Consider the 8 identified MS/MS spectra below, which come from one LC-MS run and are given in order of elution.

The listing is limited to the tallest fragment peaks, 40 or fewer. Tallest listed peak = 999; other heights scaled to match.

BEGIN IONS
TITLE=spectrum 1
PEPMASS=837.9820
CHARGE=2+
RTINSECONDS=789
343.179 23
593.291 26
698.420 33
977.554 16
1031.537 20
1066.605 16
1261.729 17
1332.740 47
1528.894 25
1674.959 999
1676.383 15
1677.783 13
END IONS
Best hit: KKDVQVPAAQPVAPVQ, high
Interpreted peaks: 698.420 -> b6, 977.554 -> y10, 1261.729 -> b12, 1332.740 -> b13, 1528.894 -> b15, 1674.959 -> precursor

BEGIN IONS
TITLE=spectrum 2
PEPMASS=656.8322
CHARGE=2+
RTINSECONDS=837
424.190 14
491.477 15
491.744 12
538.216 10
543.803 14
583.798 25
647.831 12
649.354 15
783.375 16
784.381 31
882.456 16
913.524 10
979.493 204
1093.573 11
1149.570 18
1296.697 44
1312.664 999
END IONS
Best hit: YGLPVQVRDHE, high
Interpreted peaks: 647.831 -> precursor-H2O^2, 783.375 -> y6, 882.456 -> y7, 913.524 -> b8, 979.493 -> y8, 1312.664 -> precursor

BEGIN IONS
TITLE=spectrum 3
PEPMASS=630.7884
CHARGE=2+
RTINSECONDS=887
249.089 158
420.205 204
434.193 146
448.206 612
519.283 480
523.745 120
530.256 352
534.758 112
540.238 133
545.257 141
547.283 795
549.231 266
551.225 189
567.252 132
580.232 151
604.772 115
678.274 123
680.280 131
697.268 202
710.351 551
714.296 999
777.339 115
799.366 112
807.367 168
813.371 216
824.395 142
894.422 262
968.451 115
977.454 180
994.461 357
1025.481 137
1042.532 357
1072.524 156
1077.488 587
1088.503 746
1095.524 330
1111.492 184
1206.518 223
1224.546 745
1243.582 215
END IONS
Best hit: IGNYVYNSTTE, high
Interpreted peaks: 530.256 -> b5-NH3, 547.283 -> b5, 551.225 -> y5, 697.268 -> y6-NH3, 710.351 -> b6, 714.296 -> y6, 807.367 -> b7-NH3, 813.371 -> y7, 824.395 -> b7, 994.461 -> b9-H2O, 1095.524 -> b10-H2O

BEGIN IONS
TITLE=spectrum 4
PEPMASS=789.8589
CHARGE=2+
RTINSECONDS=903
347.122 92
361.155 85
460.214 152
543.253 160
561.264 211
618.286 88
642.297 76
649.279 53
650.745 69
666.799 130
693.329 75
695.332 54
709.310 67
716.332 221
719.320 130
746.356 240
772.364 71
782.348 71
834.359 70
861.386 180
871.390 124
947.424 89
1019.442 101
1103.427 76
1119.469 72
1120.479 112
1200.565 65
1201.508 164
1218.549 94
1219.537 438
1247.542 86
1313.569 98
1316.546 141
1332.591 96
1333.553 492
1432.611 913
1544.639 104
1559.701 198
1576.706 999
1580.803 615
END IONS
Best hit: MSQLTGQNSGDVNVE, very high
Interpreted peaks: 460.214 -> b4, 543.253 -> b5-H2O, 561.264 -> b5, 618.286 -> b6, 719.320 -> y7, 746.356 -> b7, 947.424 -> b9, 1119.469 -> b11, 1201.508 -> b12-NH3, 1218.549 -> b12, 1332.591 -> b13

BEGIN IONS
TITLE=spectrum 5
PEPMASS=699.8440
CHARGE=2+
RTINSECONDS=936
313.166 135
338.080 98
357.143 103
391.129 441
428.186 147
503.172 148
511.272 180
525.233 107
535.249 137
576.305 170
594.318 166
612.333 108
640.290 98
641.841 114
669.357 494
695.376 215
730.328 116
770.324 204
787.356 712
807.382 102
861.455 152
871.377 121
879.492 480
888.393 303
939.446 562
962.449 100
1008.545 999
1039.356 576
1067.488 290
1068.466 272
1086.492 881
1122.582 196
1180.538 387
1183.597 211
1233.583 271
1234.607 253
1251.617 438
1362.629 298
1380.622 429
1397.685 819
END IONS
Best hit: AIQPTTGPLENEE, very high
Interpreted peaks: 503.172 -> y4-NH3, 594.318 -> b6-H2O, 612.333 -> b6, 669.357 -> b7, 730.328 -> y6, 770.324 -> y7-NH3, 787.356 -> y7, 871.377 -> y8-NH3, 879.492 -> b9, 888.393 -> y8, 1008.545 -> b10, 1068.466 -> y10-H2O, 1086.492 -> y10, 1122.582 -> b11, 1234.607 -> b12-NH3, 1251.617 -> b12

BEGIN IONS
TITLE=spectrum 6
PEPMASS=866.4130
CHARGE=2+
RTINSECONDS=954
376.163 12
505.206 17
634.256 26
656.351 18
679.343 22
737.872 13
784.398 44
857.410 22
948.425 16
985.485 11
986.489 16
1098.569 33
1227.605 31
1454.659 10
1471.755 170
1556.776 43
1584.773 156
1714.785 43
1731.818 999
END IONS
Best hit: NASRNLQSNLEEDLE, high
Interpreted peaks: 505.206 -> y4, 634.256 -> y5, 656.351 -> b6, 784.398 -> b7, 857.410 -> precursor-H2O^2, 948.425 -> y8, 985.485 -> b9, 1098.569 -> b10, 1227.605 -> b11, 1454.659 -> b13-NH3, 1556.776 -> a14, 1584.773 -> b14, 1731.818 -> precursor

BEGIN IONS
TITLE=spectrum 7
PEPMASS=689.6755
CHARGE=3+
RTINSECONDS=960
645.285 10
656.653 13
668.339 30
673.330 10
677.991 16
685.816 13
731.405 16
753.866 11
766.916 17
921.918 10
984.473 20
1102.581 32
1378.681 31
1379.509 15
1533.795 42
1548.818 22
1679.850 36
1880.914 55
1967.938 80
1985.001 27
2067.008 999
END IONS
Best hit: VSSNM[Oxidation]PWFKGWAVERKE, high
Interpreted peaks: 656.653 -> y16^3, 668.339 -> precursor-CH4SO^3, 731.405 -> y6, 753.866 -> b13^2, 766.916 -> y12^2, 984.473 -> y16^2, 1102.581 -> y9, 1679.850 -> y13, 1880.914 -> y15, 1967.938 -> y16, 2067.008 -> precursor

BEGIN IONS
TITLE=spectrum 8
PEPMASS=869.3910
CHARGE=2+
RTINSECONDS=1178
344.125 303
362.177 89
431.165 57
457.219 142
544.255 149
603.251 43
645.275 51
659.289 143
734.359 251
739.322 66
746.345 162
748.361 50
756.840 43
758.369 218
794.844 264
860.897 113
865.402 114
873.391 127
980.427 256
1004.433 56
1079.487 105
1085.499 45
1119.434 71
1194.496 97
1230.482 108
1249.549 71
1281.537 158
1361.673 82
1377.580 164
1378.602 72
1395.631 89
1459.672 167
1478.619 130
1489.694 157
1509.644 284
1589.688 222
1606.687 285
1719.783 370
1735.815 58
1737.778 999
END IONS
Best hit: DIDLSDVDMDEKTEL, very high
Interpreted peaks: 544.255 -> b5, 659.289 -> b6, 734.359 -> y6, 739.322 -> b13^2, 758.369 -> b7, 794.844 -> b14-H2O^2, 865.402 -> y7, 873.391 -> b8, 980.427 -> y8, 1004.433 -> b9, 1079.487 -> y9, 1119.434 -> b10, 1194.496 -> y10, 1230.482 -> b11-H2O, 1281.537 -> y11, 1509.644 -> y13, 1606.687 -> b14, 1737.778 -> precursor

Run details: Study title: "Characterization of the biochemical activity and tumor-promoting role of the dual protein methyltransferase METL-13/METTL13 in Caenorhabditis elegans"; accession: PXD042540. Sample organism: Caenorhabditis elegans. Mixed-stage worm extracts; EEF-1A enriched on strong cation exchange spin columns, gel band (~50 kDa) excised, in-gel chymotrypsin or Glu-C digestion, C18 desalting; nanoLC-MS/MS on Q Exactive or timsTOF Pro. Enzyme: Glu-C.